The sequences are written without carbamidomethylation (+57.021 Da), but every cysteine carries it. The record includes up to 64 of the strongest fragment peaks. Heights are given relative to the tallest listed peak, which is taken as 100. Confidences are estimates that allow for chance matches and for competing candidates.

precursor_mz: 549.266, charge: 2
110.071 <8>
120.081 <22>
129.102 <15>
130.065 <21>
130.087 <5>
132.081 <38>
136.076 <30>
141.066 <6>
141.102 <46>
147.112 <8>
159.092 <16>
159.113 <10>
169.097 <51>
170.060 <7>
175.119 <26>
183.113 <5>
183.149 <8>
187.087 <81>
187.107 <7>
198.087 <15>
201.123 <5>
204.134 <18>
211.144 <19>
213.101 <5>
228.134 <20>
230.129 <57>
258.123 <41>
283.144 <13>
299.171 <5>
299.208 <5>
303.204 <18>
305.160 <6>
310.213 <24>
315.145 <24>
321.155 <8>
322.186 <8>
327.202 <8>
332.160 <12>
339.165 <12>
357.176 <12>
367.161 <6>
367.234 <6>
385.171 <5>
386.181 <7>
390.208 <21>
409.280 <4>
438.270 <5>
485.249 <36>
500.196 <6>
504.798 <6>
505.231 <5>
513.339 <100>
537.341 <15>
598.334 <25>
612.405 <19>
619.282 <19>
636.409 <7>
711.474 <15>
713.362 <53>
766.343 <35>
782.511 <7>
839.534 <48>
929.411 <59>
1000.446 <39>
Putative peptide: (pyro)-QSSVDIYFR (near certain, 99%)
Modifications: cyclisation to pyroglutamate on the N-terminus
Chemical formula: C50H72N12O16
Calculated mass: 1096.5189 Da
Bond coverage: 5 of 8
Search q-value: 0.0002
Protein: Glutamate receptor ionotropic, NMDA 1 (Grin1, P35438)
Organism: Mus musculus
Precursor neutral mass: 1096.517 Da
Interpreted peaks: imm F = 120.08, imm Y = 136.08, y1+ = 175.12, y2-NH3+ = 305.16, y2+ = 322.19, a4+ = 357.18, b4-H2O+ = 367.16, b4+ = 385.17, y3+ = 485.25, b5+ = 500.20, y4+ = 598.33, y5+ = 713.36
Apparently also in the isolation window: AWGAVVPLVGK/2 at m/z 548.83, with y1+ = 147.11, y2+ = 204.13, b2+ = 258.12, y3+ = 303.20, b3+ = 315.15, b4+ = 386.18, y5+ = 513.34, y6+ = 612.41, y7+ = 711.47, y8+ = 782.51, y9+ = 839.53

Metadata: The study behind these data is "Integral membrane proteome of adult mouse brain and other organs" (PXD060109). Sampled organism(s): Mus musculus. Recorded for this sample: genotype: wild type; material: forebrain; extract: integral membrane fraction (carbonate-extracted); time: adult. Proteins were subjected to digestion with trypsin.